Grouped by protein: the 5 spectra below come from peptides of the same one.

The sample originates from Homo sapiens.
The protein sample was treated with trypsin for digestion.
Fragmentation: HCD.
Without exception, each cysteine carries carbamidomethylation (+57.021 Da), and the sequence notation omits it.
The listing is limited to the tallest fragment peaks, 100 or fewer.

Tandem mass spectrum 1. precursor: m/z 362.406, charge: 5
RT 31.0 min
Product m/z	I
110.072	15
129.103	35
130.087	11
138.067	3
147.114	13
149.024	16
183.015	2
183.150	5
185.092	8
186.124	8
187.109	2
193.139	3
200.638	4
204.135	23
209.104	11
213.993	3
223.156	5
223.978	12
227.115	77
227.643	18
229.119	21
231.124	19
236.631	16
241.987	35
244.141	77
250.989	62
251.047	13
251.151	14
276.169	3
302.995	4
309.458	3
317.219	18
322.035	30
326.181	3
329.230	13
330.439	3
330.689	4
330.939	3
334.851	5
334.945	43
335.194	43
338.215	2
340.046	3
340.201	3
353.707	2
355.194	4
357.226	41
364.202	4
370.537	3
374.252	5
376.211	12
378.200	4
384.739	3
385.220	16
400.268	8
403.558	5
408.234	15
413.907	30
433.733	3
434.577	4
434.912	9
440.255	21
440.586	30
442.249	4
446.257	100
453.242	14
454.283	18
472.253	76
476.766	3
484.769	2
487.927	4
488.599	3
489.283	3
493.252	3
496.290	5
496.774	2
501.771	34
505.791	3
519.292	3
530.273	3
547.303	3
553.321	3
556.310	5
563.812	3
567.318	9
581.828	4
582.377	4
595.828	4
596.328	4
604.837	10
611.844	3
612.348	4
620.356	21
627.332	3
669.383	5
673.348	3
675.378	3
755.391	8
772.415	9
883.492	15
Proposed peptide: SRLDPLREMQKHLGK (near certain)
Fragment ions: immonium H (110.072), y(1)-H2O (129.103), y(1)-NH3 (130.087), y(1) (147.114), y(2)-H2O (186.124), y(2)-NH3 (187.109), y(2) (204.135), HL-CO internal (223.156), b(2)-NH3 (227.115), y(4) 2+ (227.643), LD internal (229.119), b(4) 2+ (236.631), b(2) (244.141), HL internal (251.151), y(3) (317.219), a(3) (329.230), b(3)-NH3 (340.201), b(3) (357.226), y(9) 3+ (376.211), RLD internal (385.220), y(10) 3+ (413.907), y(11) 3+ (446.257), y(4) (454.283), b(4) (472.253), PLRE internal (496.290), y(9) 2+ (563.812), y(5) (582.377), y(10)-NH3 2+ (611.844), y(10)-NH3 2+ M+1 (612.348), y(10) 2+ (620.356), PLREM internal (627.332), PLREMQ internal (755.391)

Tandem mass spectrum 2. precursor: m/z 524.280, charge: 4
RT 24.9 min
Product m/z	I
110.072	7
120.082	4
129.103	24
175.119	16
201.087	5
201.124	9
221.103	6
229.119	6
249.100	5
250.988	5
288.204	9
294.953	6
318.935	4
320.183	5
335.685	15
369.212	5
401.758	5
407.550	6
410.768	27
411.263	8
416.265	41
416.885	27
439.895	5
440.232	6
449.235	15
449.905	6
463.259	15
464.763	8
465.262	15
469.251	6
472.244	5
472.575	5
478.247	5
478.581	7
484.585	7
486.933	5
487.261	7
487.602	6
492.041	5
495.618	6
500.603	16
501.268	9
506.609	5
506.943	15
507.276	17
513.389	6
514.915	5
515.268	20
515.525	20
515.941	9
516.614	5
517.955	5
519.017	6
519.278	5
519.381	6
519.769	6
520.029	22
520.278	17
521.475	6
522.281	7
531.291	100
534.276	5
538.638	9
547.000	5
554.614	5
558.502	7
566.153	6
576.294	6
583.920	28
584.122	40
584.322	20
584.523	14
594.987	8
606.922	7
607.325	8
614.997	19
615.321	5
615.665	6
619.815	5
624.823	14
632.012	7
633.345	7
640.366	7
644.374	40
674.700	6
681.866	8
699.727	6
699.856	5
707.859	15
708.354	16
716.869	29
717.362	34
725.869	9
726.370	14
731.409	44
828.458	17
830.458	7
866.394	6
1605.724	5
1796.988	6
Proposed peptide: EGSEKQRPKEPPSLDQLR (near certain)
Fragment ions: y(1) (175.119), y(2) (288.204), y(3) (416.265), y(8) 2+ (463.259), precursor-NH3 4+ (520.029), precursor-NH3 4+ M+1 (520.278), y(4) (531.291), b(10)-H2O 2+ (576.294), b(11)-H2O 2+ (624.823), y(5) (644.374), b(13)-H2O 2+ (716.869), b(13)-NH3 2+ (717.362), b(13) 2+ (725.869), b(13) 2+ M+1 (726.370), y(6) (731.409), y(7) (828.458)

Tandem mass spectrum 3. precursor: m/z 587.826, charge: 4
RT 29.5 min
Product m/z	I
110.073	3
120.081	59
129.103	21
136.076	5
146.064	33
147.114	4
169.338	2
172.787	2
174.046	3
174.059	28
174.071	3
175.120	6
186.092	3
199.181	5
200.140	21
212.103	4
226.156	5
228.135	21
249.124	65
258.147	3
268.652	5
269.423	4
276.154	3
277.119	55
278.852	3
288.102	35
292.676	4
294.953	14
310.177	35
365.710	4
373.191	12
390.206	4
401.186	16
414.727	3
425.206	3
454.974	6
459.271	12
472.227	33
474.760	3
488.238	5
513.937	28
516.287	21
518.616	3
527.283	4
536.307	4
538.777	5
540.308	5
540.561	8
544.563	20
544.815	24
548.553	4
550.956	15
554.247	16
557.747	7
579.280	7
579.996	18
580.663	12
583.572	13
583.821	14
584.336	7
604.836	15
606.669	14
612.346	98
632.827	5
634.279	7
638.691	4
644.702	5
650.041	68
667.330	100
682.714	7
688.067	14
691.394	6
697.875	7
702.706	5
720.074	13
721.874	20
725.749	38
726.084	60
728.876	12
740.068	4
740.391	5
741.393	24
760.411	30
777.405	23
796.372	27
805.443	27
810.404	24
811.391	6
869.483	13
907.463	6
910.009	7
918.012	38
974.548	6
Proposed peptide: [Acetyl]-MNILPKKSWHVRNKDNVAR (near certain)
Fragment ions: immonium H (110.073), a(1) (146.064), b(1) (174.059), y(1) (175.120), b(2) (288.102), a(3) (373.191), b(3) (401.186), y(4) (459.271), y(9) 2+ (536.307), y(18) 4+ (544.563), y(18) 4+ M+1 (544.815), y(14) 3+ (579.996), precursor-NH3 4+ (583.572), precursor-NH3 4+ M+1 (583.821), y(10) 2+ (604.836), y(15) 3+ (612.346), y(16) 3+ (650.041), y(11) 2+ (697.875), y(18) 3+ (725.749), y(18) 3+ M+1 (726.084), y(12) 2+ (741.393), y(13) 2+ (805.443), y(14) 2+ (869.483), y(15) 2+ (918.012), y(16) 2+ (974.548)

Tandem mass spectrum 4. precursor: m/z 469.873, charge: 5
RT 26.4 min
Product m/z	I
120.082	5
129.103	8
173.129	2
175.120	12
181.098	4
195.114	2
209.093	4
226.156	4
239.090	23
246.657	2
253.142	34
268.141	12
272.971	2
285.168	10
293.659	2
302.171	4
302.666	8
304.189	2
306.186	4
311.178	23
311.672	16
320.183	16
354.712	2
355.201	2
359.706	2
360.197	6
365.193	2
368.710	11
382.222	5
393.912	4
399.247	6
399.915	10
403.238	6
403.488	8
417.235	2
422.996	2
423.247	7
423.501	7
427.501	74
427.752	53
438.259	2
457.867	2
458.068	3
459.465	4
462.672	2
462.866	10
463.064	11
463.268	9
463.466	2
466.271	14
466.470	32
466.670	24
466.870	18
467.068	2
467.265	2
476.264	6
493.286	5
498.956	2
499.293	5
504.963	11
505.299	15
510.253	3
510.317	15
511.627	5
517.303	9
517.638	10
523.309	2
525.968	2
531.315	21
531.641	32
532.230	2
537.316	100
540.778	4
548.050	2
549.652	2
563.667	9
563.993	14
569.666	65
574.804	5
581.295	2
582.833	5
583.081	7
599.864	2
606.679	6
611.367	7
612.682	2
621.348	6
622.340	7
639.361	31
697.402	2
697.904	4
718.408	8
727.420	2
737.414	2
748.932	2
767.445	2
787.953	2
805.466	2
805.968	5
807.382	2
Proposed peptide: QRPKEPPSLDQLRAERLRR (near certain)
Fragment ions: y(1) (175.120), PP internal (195.114), PK internal (226.156), b(4)-H2O 2+ (246.657), b(2)-NH3 (268.141), b(2) (285.168), b(5)-H2O 2+ (311.178), b(5)-NH3 2+ (311.672), b(5) 2+ (320.183), PKE internal (355.201), b(6)-H2O 2+ (359.706), b(6)-NH3 2+ (360.197), b(3)-NH3 (365.193), b(6) 2+ (368.710), b(3) (382.222), y(9) 3+ (399.915), b(7) 2+ (417.235), y(10) 3+ (438.259), precursor-H2O 5+ (466.271), precursor-NH3 5+ (466.470), precursor-NH3 5+ M+1 (466.670), precursor-NH3 5+ M+2 (466.870), precursor-NH3 5+ M+3 (467.068), b(4)-NH3 (493.286), y(12) 3+ (504.963), y(12) 3+ M+1 (505.299), b(4) (510.317), y(13) 3+ (537.316), y(14) 3+ (569.666), b(10) 2+ (574.804), a(5) (611.367), y(15) 3+ (612.682), b(5)-H2O (621.348), b(5)-NH3 (622.340), b(5) (639.361), b(6)-H2O (718.408), y(13) 2+ (805.466)

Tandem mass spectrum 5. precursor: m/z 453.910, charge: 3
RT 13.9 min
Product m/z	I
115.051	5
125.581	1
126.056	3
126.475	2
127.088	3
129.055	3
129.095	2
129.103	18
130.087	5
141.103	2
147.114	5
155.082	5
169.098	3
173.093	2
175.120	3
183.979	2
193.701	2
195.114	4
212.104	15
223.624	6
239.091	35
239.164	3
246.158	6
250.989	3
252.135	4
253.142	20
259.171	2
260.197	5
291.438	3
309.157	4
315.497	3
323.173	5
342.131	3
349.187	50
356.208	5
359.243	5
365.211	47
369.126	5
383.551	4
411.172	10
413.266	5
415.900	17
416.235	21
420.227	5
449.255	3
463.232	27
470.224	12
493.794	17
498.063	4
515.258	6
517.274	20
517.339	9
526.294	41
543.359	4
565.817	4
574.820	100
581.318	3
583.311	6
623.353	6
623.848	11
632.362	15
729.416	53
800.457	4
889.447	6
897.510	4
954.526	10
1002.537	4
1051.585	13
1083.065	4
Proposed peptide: GGPPPGPAPDEKIK (very likely)
Fragment ions: b(2) (115.051), GP-CO internal (127.088), y(1)-H2O (129.103), y(1)-NH3 (130.087), PA-CO internal (141.103), y(1) (147.114), GP internal (155.082), PA internal (169.098), PP internal (195.114), b(3) (212.104), GPP internal (252.135), y(4) 2+ (259.171), y(2) (260.197), b(4) (309.157), PGPA internal (323.173), PDE internal (342.131), GPPP internal (349.187), y(6)-H2O 2+ (356.208), y(6) 2+ (365.211), y(11) 3+ (383.551), y(12) 3+ (415.900), y(12) 3+ M+1 (416.235), PPGPA internal (420.227), y(8) 2+ (449.255), b(6) (463.232), PDEK internal (470.224), y(4) (517.339), y(10) 2+ (526.294), y(11)-H2O 2+ (565.817), y(11) 2+ (574.820), PDEKI internal (583.311), y(12) 2+ (623.353), y(5) (632.362), y(6) (729.416), y(7) (800.457), y(8) (897.510), y(9) (954.526), y(10) (1051.585)

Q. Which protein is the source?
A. Leukocyte receptor cluster member 1 (LENG1, Q96BZ8).

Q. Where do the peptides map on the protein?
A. MNILPKKSWHVRNKDNVAR (1-19), GGPPPGPAPDEKIK (138-151), SRLDPLREMQKHLGK (152-166), EGSEKQRPKEPPSLDQLR (183-200), QRPKEPPSLDQLRAERLRR (188-206).

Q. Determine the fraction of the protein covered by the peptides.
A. Of 264 residues, they cover 72 (27%).